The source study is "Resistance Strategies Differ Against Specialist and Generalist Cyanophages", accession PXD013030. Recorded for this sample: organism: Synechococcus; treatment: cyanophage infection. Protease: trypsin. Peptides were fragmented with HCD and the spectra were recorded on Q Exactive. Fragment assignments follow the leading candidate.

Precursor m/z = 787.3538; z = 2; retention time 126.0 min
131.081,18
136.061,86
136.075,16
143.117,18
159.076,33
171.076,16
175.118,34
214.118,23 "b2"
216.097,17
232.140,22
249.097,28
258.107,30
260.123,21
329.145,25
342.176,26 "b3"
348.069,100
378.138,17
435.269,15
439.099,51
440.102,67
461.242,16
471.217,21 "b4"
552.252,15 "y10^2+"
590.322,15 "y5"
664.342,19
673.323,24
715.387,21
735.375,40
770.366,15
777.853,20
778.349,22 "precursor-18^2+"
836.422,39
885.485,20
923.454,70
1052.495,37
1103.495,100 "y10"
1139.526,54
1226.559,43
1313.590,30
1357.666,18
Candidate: VNQEPDEGDGLWSK (90%)
Chemical formula: C67H100N18O26 | Theoretical neutral mass: 1572.7056 Da | Precursor error: -8.0 ppm | Intensity explained: 17% | Bond coverage: 4 of 13 | Residues the ladder does not order: V1-N2, P5-D9, G10-K14